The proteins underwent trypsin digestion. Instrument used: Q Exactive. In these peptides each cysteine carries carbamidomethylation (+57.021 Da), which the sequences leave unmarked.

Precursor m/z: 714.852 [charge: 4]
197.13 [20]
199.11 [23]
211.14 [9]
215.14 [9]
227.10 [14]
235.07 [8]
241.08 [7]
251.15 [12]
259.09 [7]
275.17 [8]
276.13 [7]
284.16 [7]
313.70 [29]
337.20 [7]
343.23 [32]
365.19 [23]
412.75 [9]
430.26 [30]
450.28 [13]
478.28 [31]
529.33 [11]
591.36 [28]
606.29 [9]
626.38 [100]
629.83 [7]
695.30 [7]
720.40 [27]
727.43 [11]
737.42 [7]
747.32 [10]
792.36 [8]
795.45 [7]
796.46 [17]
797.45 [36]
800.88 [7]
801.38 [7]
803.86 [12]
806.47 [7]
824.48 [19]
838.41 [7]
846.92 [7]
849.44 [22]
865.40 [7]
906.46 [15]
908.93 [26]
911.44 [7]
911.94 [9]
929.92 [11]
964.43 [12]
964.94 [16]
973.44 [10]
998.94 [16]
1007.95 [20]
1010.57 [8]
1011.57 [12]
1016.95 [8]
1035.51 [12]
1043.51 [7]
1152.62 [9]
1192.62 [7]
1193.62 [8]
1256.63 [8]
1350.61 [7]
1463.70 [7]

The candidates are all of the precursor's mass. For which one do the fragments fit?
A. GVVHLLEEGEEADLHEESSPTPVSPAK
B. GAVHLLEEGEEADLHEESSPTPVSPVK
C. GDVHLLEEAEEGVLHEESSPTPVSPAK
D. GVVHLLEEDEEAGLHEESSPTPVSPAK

B, namely GAVHLLEEGEEADLHEESSPTPVSPVK.

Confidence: 99%
Peaks accounted for:
626.38	y6
343.23	y3
478.28	b5
430.26	y4
313.70	y6++
591.36	b6
720.40	b7
199.11	int(PT)
365.19	b4
849.44	b8
197.13	int(PV)
1007.95	b19-H2O++
824.48	y8
964.94	b18-H2O++ 13C
906.46	b9
450.28	a5
964.43	b18-H2O++
251.15	int(HL)
1035.51	b10
727.43	y7
529.33	y5
929.92	b17++
973.44	b18++
911.94	y17++ 13C
412.75	y8++
1016.95	b19++
1256.63	y12
284.16	int(PVS)
846.92	y16++
1350.61	b13
801.38	b15++ 13C
1463.70	b14
241.08	int(EE-H2O)
911.44	y17++
337.20	a4
806.47	y8-H2O
259.09	int(EE)
865.40	b16++
838.41	y16-NH3++
800.88	b15++